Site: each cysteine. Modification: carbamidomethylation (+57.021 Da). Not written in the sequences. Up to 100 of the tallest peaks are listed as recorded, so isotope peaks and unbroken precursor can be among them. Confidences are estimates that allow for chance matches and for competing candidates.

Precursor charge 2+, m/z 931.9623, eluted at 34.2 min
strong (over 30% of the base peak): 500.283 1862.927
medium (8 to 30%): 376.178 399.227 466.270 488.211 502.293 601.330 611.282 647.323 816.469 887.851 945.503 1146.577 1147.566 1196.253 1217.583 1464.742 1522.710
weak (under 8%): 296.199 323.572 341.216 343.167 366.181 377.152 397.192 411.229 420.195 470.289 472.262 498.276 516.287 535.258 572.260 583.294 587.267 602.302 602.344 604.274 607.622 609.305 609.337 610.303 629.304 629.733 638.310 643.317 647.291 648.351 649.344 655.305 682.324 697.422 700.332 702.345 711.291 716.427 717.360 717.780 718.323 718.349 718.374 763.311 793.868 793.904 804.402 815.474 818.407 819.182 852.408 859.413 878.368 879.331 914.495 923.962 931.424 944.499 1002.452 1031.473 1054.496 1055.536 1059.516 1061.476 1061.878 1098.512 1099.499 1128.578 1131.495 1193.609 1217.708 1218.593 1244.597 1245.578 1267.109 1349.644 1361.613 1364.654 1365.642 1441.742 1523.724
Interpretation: LNLSSMASDETLTPQQK, firm, 99%
Modified residues: none | Chemical formula: C77H131N21O30S | Monoisotopic mass: 1861.9091 Da | Bond coverage: 10 of 16 | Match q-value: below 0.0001 | Protein's organism: Brucella abortus | Neutral mass: 1861.910 Da
What each peak is:
mz,ion
1862.927,precursor
500.283,y4
601.330,y5
1146.577,y10
1522.710,y14
1217.583,y11
818.407,y15++
341.216,b3
1059.516,y9
411.229,b4-NH3
1245.578,b12-NH3
717.360,b7
1523.724,y14 iso1
700.332,b7-NH3
609.305,y11++
1131.495,b11-H2O
1244.597,b12-H2O
629.304,b6-NH3
718.349,y13++
815.474,y7
944.499,y8
804.402,b8
1218.593,y11 iso1
377.152,internal-SSMA

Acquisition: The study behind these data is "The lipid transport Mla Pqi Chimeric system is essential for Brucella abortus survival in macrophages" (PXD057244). Source species: Brucella abortus. Experimental condition: material: cell lysate; extract: Strep-tag affinity pull-down of MpcA (MagStrep XT beads). Proteins were proteolysed with trypsin. The experiment used timsTOF Pro as its mass spectrometer.